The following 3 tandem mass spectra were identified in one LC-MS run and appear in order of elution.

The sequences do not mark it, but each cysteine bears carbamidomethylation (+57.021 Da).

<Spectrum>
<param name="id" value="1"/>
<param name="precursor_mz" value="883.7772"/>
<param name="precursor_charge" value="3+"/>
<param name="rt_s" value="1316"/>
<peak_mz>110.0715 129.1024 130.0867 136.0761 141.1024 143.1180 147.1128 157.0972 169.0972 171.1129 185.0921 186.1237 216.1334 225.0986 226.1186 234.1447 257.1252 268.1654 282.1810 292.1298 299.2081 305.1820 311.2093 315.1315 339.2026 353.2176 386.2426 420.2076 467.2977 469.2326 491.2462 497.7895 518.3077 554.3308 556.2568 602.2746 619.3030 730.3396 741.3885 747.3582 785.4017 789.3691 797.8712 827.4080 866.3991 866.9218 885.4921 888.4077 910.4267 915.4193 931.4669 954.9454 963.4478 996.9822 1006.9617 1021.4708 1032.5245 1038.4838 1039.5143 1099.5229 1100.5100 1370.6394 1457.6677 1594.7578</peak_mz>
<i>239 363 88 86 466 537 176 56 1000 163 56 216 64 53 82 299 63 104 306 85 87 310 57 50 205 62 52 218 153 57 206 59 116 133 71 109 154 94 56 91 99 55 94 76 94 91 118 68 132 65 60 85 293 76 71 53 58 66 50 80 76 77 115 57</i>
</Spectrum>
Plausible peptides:
1. AVPALGKSPPHHSGFQQYQQADASK (prob. 99%)
Peak annotations:
147.1128 y1
234.1447 y2
305.1820 y3
420.2076 y4
491.2462 y5
619.3030 y6
747.3582 y7
910.4267 y8
1038.4838 y9
1370.6394 y12
1457.6677 y13
797.8712 y14++
866.3991 y15++
963.4478 y17++
1006.9617 y18++
1099.5229 y20++
171.1129 b2
268.1654 b3
339.2026 b4
129.1024 y1-H2O
130.0867 y1-NH3
216.1334 y2-H2O
602.2746 y6-NH3
730.3396 y7-NH3
143.1180 a2
311.2093 a4
141.1024 int(PA-CO)
157.0972 int(SP-CO)
169.0972 int(PA)
185.0921 int(SP)
186.1237 int(GK)
225.0986 int(HS)
257.1252 int(QQ)
282.1810 int(PAL)
292.1298 int(QY)
299.2081 int(LGK)
315.1315 int(QAD)
386.2426 int(LGKS)
467.2977 int(PALGK)
469.2326 int(PPHH)
554.3308 int(PALGKS)
110.0715 Imm-H
136.0761 Imm-Y

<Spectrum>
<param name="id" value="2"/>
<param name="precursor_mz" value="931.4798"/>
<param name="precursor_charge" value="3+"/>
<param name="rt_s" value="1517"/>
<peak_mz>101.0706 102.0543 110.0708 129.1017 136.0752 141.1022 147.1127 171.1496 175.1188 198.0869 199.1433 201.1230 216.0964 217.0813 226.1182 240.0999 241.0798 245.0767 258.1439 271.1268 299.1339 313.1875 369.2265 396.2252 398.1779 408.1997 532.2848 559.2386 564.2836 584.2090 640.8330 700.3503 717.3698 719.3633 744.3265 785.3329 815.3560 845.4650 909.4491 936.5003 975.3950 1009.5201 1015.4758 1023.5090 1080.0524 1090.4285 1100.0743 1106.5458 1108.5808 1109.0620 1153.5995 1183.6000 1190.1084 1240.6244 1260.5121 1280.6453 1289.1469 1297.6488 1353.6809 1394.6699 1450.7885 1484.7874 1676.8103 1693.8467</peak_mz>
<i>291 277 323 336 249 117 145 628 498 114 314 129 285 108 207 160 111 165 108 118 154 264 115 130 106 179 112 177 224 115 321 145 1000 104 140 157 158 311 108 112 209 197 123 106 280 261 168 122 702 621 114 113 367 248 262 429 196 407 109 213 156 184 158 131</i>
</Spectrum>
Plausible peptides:
1. VVNTYGPQTRPEGIPGSGHKPNSMLR (prob. 90%)
Peak annotations:
175.1188 y1
717.3698 y6
845.4650 y7
1183.6000 y11
1280.6453 y12
640.8330 y12++
1080.0524 y20++
1108.5808 y21++
1190.1084 y22++
1240.6244 y23++
1297.6488 y24++
199.1433 b2
313.1875 b3
700.3503 b13++
1289.1469 y24-NH3++
396.2252 b4-H2O
171.1496 a2
198.0869 int(NT-H2O)
216.0964 int(NT)
226.1182 int(PQ)
299.1339 int(PNS)
101.0706 Imm-Q
102.0543 Imm-E
110.0708 Imm-H
136.0752 Imm-Y

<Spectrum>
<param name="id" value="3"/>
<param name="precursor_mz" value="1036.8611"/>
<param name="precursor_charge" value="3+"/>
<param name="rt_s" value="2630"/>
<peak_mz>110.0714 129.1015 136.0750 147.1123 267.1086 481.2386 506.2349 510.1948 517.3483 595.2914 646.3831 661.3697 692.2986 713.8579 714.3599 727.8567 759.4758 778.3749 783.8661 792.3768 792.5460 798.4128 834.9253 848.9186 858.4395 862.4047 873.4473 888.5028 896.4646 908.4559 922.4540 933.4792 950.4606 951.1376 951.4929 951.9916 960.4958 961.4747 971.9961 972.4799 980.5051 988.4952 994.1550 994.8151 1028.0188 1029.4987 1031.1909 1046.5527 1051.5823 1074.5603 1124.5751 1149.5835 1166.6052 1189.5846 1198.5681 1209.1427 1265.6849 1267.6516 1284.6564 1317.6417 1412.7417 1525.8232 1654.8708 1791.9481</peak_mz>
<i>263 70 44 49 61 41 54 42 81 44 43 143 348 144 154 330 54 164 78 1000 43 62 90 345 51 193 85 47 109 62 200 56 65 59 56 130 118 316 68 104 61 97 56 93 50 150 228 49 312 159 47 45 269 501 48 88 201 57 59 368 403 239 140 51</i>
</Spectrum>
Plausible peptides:
1. AYRDADGLVIDQHEIFVDYELERTLK (prob. 99%)
Peak annotations:
147.1123 y1
517.3483 y4
646.3831 y5
759.4758 y6
888.5028 y7
1051.5823 y8
1166.6052 y9
1265.6849 y10
1412.7417 y11
1525.8232 y12
1654.8708 y13
1791.9481 y14
896.4646 y14++
960.4958 y15++
1209.1427 y20++
506.2349 b4
692.2986 b6
862.4047 b8
961.4747 b9
481.2386 b9++
1074.5603 b10
1189.5846 b11
595.2914 b11++
1317.6417 b12
727.8567 b13++
792.3768 b14++
848.9186 b15++
922.4540 b16++
971.9961 b17++
1029.4987 b18++
129.1015 y1-H2O
1149.5835 y9-NH3
951.4929 y15-H2O++
951.9916 y15-NH3++
783.8661 b14-NH3++
933.4792 a9
1031.1909 p-NH3+++
267.1086 int(HE)
510.1948 int(DQHE)
110.0714 Imm-H
136.0750 Imm-Y

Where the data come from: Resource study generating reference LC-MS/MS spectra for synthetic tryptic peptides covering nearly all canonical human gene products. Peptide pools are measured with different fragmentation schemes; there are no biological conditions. Sample conditions: run type: standard. Ion dissociation was performed by HCD. Material: synthetic peptides.